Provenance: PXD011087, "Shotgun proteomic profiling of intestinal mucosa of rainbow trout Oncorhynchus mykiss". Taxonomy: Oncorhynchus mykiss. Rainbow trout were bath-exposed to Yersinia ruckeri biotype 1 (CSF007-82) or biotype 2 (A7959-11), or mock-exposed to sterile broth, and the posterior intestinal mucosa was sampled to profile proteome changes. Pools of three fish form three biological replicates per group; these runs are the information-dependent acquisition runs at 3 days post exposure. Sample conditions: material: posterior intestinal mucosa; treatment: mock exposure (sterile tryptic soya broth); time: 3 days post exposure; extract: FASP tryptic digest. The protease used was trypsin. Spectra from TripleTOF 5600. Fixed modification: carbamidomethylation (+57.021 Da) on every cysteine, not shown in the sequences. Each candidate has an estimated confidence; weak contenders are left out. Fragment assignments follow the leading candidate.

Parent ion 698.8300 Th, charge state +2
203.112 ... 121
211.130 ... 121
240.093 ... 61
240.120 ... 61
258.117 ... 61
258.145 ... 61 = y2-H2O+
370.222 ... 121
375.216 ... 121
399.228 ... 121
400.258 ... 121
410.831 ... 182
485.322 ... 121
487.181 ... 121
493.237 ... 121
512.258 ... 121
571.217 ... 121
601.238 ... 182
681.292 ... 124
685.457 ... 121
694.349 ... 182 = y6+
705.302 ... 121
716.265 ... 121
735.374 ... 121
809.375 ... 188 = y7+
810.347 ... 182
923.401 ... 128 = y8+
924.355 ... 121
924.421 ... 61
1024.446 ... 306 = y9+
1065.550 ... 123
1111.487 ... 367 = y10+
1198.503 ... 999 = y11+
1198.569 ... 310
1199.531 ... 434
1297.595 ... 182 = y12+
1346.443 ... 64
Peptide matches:
1. VVSSTNDFAEAEK | very strong, 99%
Mass error: -4.5 ppm
Bond coverage: 7 of 12
Measured neutral mass: 1395.645 Da
Residues the ladder does not order: F8-K13